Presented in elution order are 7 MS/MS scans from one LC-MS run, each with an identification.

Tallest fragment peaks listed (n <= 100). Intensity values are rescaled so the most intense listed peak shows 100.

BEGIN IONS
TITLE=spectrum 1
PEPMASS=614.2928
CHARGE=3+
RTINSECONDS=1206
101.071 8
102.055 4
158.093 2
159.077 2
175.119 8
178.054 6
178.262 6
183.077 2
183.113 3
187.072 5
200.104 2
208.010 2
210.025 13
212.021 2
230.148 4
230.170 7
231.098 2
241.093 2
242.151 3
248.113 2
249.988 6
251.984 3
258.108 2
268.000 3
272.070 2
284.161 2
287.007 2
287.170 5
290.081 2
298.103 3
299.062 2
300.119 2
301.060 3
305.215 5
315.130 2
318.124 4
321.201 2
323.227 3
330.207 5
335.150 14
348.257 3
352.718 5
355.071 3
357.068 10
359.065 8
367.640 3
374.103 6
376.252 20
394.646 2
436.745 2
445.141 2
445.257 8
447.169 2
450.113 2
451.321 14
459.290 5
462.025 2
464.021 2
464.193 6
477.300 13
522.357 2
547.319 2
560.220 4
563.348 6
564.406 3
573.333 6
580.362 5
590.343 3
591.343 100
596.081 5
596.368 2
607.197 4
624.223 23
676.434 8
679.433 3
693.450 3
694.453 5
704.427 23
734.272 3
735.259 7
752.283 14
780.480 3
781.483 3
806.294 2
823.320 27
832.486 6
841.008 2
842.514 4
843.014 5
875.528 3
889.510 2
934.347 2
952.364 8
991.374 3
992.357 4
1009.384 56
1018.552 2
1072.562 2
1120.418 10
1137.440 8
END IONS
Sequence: [TMTpro]-ATNLQGEAQC[Carbamidomethyl]EC[Carbamidomethyl]R (confidence 99%)
Mass error: +2.0 ppm; Observed mass: 1839.857 Da; Stretches of unproven order: none
Annotation:
* 101.071 = imm Q
* 102.055 = imm E
* 158.093 = y1-NH3
* 159.077 = int GE-CO
* 175.119 = y1
* 187.072 = int GE
* 200.104 = int AQ
* 242.151 = int LQ
* 258.108 = int GEA
* 272.070 = int C[Carbamidomethyl]E-H2O
* 290.081 = int C[Carbamidomethyl]E
* 305.215 = tag ion
* 315.130 = int QGE
* 318.124 = y2-NH3
* 335.150 = y2
* 348.257 = a1
* 367.640 = y5-H2O++
* 376.252 = b1
* 447.169 = y3-NH3
* 450.113 = int C[Carbamidomethyl]EC[Carbamidomethyl]
* 459.290 = b2-H2O
* 464.193 = y3
* 477.300 = b2
* 560.220 = y9-H2O++
* 563.348 = a3
* 573.333 = b3-H2O
* 591.343 = b3
* 607.197 = y4-NH3
* 624.223 = y4
* 676.434 = a4
* 704.427 = b4
* 734.272 = y5-H2O
* 735.259 = y5-NH3
* 752.283 = y5
* 806.294 = y6-NH3
* 823.320 = y6
* 832.486 = b5
* 889.510 = b6
* 934.347 = y7-H2O
* 952.364 = y7
* 991.374 = y8-H2O
* 992.357 = y8-NH3
* 1009.384 = y8
* 1018.552 = b7
* 1072.562 = b8-NH3
* 1120.418 = y9-NH3
* 1137.440 = y9

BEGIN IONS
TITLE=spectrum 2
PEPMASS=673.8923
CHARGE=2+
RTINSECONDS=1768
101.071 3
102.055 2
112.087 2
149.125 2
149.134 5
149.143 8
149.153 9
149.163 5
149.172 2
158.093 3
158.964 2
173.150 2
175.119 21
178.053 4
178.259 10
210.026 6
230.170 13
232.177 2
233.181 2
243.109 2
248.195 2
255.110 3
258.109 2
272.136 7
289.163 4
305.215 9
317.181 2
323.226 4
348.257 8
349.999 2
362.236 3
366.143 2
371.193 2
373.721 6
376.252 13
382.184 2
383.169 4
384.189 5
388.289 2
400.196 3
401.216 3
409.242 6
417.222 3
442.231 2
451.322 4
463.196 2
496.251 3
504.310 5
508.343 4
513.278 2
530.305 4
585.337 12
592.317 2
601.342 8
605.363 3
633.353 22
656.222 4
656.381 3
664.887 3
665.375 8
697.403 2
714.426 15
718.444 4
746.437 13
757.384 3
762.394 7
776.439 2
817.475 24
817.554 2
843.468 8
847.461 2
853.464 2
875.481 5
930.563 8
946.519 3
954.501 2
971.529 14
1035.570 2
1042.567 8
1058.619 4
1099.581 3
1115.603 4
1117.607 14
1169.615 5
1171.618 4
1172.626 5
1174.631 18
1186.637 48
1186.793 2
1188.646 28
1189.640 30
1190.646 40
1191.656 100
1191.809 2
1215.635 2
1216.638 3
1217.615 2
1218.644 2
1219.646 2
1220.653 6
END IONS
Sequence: [TMTpro]-AQEIALQNR (confidence 99%)
Mass error: +4.6 ppm; Observed mass: 1345.770 Da; Stretches of unproven order: none
Annotation:
* 101.071 = imm Q
* 102.055 = imm E
* 112.087 = imm R-NH3
* 158.093 = y1-NH3
* 175.119 = y1
* 272.136 = y2-NH3
* 289.163 = y2
* 305.215 = tag ion
* 348.257 = a1
* 371.193 = int QEI
* 376.252 = b1
* 400.196 = y3-NH3
* 417.222 = y3
* 442.231 = int QEIA
* 504.310 = b2
* 513.278 = y4-NH3
* 530.305 = y4
* 601.342 = y5
* 605.363 = a3
* 633.353 = b3
* 664.887 = precursor-H2O++
* 665.375 = precursor-NH3++
* 697.403 = y6-NH3
* 714.426 = y6
* 718.444 = a4
* 746.437 = b4
* 817.475 = b5
* 843.468 = y7
* 930.563 = b6
* 954.501 = y8-NH3
* 971.529 = y8
* 1058.619 = b7

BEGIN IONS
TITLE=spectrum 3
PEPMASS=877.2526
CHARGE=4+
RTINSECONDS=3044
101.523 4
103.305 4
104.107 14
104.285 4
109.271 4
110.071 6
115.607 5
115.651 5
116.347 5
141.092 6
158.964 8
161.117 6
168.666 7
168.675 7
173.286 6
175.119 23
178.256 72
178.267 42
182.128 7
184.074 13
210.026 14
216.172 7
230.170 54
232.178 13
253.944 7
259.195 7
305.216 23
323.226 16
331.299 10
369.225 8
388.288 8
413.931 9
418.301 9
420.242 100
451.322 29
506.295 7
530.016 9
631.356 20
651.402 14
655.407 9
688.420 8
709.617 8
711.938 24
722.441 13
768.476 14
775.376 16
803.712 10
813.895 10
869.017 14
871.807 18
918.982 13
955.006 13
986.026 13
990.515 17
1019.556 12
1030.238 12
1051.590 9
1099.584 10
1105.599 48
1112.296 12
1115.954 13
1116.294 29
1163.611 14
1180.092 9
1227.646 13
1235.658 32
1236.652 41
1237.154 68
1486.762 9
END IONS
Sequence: [TMTpro]-IK[TMTpro]TTQQNISNVSYK[TMTpro]EEVGAGTAVR (confidence 90%)
Mass error: +2.6 ppm; Observed mass: 3504.981 Da; Stretches of unproven order: K2-T4, S9-N10, V11-V17, G18-V23
Annotation:
* 175.119 = y1
* 305.216 = tag ion
* 418.301 = b1
* 631.356 = y7
* 711.938 = b7++
* 768.476 = b8++
* 869.017 = b10++
* 986.026 = y16++
* 1030.238 = y23+++
* 1099.584 = y18++
* 1163.611 = y19++
* 1227.646 = y20++

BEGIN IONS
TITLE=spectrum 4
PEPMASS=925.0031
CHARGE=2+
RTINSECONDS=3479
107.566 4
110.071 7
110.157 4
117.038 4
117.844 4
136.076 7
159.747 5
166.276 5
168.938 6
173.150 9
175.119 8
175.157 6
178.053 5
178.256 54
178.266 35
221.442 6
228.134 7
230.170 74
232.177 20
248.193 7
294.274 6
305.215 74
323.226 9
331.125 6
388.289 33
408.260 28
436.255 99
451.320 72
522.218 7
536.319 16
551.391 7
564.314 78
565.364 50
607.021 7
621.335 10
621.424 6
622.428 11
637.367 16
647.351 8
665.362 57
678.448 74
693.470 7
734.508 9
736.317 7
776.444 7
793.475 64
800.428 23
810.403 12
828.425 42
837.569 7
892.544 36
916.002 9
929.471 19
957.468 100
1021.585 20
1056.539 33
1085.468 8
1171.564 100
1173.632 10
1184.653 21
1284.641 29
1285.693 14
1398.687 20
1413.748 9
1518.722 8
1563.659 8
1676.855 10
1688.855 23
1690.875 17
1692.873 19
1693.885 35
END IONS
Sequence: [TMTpro]-MQTYEVDLNK[TMTpro] (confidence 99%)
Mass error: -1.7 ppm; Observed mass: 1847.992 Da; Stretches of unproven order: none
Annotation:
* 136.076 = imm Y
* 228.134 = int LN
* 305.215 = tag ion
* 408.260 = a1
* 436.255 = b1
* 451.320 = y1
* 522.218 = int QTYE
* 536.319 = a2
* 564.314 = b2
* 565.364 = y2
* 637.367 = a3
* 647.351 = b3-H2O
* 665.362 = b3
* 678.448 = y3
* 776.444 = y4-NH3
* 793.475 = y4
* 800.428 = a4
* 828.425 = b4
* 892.544 = y5
* 916.002 = precursor-H2O++
* 929.471 = a5
* 957.468 = b5
* 1021.585 = y6
* 1056.539 = b6
* 1171.564 = b7
* 1184.653 = y7
* 1284.641 = b8
* 1285.693 = y8
* 1398.687 = b9
* 1413.748 = y9

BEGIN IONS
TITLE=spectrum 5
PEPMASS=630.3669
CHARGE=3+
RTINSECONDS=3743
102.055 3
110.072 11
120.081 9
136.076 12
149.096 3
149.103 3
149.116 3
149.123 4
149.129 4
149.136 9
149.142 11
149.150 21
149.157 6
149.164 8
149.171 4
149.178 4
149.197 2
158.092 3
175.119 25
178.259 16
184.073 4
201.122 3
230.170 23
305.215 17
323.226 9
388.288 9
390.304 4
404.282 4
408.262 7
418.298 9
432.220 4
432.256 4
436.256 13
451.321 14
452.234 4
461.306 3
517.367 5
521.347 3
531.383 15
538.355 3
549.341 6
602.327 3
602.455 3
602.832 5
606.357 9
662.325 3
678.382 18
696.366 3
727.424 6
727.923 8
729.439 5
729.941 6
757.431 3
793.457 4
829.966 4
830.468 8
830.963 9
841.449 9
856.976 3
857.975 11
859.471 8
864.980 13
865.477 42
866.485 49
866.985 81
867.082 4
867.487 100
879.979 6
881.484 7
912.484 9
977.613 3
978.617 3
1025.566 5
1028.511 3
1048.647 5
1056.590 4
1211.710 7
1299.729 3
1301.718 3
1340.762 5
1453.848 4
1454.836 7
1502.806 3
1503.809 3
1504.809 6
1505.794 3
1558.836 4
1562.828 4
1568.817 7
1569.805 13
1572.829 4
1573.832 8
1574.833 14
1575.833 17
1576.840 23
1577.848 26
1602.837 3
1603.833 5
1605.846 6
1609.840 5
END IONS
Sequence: [TMTpro]-MLEYALK[TMTpro]QER (confidence 99%)
Mass error: +2.7 ppm; Observed mass: 1888.079 Da; Stretches of unproven order: Q8-E9
Annotation:
* 102.055 = imm E
* 136.076 = imm Y
* 158.092 = y1-NH3
* 175.119 = y1
* 305.215 = tag ion
* 408.262 = a1
* 432.220 = y3
* 436.256 = b1
* 521.347 = a2
* 549.341 = b2
* 606.357 = y7++
* 678.382 = b3
* 727.424 = y9++
* 727.923 = y9++ isotope
* 729.439 = b7++
* 729.941 = b7++ isotope
* 841.449 = b4
* 912.484 = b5
* 977.613 = y5
* 978.617 = y5 isotope
* 1025.566 = b6
* 1048.647 = y6
* 1211.710 = y7
* 1340.762 = y8
* 1453.848 = y9

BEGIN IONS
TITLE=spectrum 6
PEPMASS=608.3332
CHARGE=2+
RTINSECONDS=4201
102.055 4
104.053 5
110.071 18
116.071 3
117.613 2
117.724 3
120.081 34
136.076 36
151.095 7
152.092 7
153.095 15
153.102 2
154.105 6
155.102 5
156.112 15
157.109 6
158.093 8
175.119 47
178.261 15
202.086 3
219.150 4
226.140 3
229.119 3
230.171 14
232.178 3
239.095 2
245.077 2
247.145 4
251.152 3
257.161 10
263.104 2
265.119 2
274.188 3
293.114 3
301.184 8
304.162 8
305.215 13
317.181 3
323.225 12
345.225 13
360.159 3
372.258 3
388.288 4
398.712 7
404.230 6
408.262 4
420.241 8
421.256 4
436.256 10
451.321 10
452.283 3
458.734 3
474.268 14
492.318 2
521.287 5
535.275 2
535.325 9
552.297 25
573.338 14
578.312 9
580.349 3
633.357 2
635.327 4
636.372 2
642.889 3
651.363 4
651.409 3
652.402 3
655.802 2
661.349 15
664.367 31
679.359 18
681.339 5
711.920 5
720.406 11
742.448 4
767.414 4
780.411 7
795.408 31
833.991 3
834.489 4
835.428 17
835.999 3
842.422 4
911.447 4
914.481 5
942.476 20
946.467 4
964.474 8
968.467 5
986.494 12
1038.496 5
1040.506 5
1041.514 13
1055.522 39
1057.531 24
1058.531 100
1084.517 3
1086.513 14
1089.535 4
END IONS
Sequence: [TMTpro]-MVEMFVR (confidence 99%)
Mass error: +3.5 ppm; Observed mass: 1214.652 Da; Stretches of unproven order: none
Annotation:
* 102.055 = imm E
* 104.053 = imm M
* 120.081 = imm F
* 157.109 = y1-H2O
* 158.093 = y1-NH3
* 175.119 = y1
* 257.161 = y2-NH3
* 274.188 = y2
* 305.215 = tag ion
* 360.159 = int VEM
* 404.230 = y3-NH3
* 408.262 = a1
* 421.256 = y3
* 436.256 = b1
* 535.275 = y4-NH3
* 535.325 = b2
* 552.297 = y4
* 636.372 = a3
* 664.367 = b3
* 681.339 = y5
* 767.414 = a4
* 780.411 = y6
* 795.408 = b4
* 914.481 = a5
* 942.476 = b5

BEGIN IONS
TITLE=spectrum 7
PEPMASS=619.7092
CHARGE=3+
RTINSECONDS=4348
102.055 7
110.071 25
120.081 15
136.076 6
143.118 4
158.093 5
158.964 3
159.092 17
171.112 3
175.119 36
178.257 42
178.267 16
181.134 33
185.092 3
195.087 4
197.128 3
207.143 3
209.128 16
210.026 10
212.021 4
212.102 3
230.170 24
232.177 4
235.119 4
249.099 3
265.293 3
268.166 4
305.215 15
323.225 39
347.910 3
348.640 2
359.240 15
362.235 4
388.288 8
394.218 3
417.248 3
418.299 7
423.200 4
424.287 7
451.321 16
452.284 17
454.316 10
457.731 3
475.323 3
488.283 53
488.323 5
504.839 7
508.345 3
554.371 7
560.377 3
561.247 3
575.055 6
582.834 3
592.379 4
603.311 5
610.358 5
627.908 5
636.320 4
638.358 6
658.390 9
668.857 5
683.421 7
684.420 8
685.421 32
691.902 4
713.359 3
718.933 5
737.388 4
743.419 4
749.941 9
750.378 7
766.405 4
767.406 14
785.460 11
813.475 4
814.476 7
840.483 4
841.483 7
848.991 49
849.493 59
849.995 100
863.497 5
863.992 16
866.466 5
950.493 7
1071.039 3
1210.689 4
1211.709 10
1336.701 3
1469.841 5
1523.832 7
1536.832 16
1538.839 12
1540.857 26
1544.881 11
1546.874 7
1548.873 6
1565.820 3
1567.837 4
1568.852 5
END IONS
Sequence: [TMTpro]-GLK[TMTpro]TVFDEAIR (confidence 99%)
Mass error: +2.2 ppm; Observed mass: 1856.106 Da; Stretches of unproven order: none
Annotation:
* 102.055 = imm E
* 120.081 = imm F
* 158.093 = y1-NH3
* 175.119 = y1
* 305.215 = tag ion
* 359.240 = y3
* 362.235 = b1
* 454.316 = b3++
* 475.323 = b2
* 488.283 = y4
* 504.839 = b4++
* 554.371 = b5++
* 603.311 = y5
* 627.908 = b6++
* 685.421 = b7++
* 691.902 = y9++
* 749.941 = b8++
* 750.378 = y6
* 785.460 = b9++
* 950.493 = y8

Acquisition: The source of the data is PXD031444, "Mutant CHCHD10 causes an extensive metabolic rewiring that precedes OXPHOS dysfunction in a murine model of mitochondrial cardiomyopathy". This one is from Mus musculus. Conditions of this sample: material: heart. Proteins were subjected to digestion with trypsin. Tandem mass spectra were obtained on Orbitrap Fusion Lumos by means of HCD fragmentation.